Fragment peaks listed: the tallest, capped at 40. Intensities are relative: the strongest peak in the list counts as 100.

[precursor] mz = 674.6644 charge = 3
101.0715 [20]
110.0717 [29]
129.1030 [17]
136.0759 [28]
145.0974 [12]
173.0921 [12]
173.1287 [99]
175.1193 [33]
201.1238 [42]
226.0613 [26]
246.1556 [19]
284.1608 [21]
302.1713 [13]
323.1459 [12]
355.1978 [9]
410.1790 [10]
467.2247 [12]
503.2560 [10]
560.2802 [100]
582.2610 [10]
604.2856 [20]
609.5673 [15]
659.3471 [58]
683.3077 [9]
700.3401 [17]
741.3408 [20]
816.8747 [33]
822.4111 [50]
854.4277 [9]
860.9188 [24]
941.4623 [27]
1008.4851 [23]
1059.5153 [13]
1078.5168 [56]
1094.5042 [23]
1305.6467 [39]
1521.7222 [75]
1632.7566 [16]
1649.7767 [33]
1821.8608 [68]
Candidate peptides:
1. SLTAQSEGAVHSLHHYER	confident
Modified residues: none
Monoisotopic mass: 2020.9715 Da
Share of listed intensity explained: 65%
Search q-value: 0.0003
Protein match: Inosine-5'-monophosphate dehydrogenase (Tb10.61.0150, Q387Q3)
Residues: 423-440
Taxon: Trypanosoma brucei
Fragment ions:
imm. Q 101.0715
imm. H 110.0717
imm. Y 136.0759
int(TA-CO) 145.0974
int(TA) 173.0921
a2 173.1287
y1 175.1193
b2 201.1238
b3-H2O 284.1608
b3 302.1713
b4-H2O 355.1978
y3 467.2247
y4 604.2856
y5 741.3408
y14-NH3^2+ 816.8747
y6 854.4277
y15^2+ 860.9188
y7 941.4623
y8 1078.5168
y11 1305.6467
y13 1521.7222
y14-NH3 1632.7566
y14 1649.7767
y16 1821.8608

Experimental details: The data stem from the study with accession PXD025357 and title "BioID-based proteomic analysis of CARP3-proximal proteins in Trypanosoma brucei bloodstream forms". Organism(s): Trypanosoma brucei. Sample details: material: cells; time: bloodstream form. The protease here was trypsin. Which instrument? Q Exactive. Fragment peaks have been charge-reduced to 1+ wherever their charge could be determined.